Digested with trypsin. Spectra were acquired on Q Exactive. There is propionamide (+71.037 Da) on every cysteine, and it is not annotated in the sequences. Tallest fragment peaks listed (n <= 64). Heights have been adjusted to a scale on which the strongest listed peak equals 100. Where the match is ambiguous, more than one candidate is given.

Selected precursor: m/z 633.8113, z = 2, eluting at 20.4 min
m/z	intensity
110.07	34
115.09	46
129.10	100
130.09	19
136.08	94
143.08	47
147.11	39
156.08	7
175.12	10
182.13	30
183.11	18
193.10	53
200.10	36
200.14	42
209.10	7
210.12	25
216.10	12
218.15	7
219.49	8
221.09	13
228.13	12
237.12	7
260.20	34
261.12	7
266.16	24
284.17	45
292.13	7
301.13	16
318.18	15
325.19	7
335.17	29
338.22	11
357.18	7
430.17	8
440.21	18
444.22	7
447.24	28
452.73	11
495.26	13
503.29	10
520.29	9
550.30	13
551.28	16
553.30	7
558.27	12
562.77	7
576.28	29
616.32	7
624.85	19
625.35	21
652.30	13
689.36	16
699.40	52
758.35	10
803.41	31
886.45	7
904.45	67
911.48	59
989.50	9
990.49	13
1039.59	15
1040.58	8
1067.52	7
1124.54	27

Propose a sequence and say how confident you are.
AAGYTNIEYHK
P(correct): 99%

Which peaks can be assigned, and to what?
110.07  imm H
115.09  a2+
129.10  y1-H2O+
130.09  y1-NH3+
136.08  imm Y
143.08  b2+
147.11  y1+
193.10  internal-GY-CO
200.10  b3+
200.14  internal-NI-CO
216.10  internal-TN
221.09  internal-GY
228.13  internal-NI
266.16  y2-H2O+
284.17  y2+
292.13  internal-AGY
301.13  internal-YH
357.18  internal-NIE
430.17  internal-EYH
444.22  y7-NH3++
447.24  y3+
452.73  y7++
558.27  y4-H2O+
562.77  y9++
576.28  y4+
689.36  y5+
803.41  y6+
886.45  y7-H2O+
904.45  y7+
1067.52  y8+
1124.54  y9+

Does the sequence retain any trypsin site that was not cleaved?
No site was missed.

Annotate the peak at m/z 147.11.
What appears at m/z 147.11 is y1+, namely the last residue (K), charge 1+.

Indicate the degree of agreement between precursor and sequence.
The theoretical m/z is 633.8093, which gives an error of +3.2 ppm.

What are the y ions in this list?
y1, y2, y3, y4, y5, y6, y7, y8 and y9.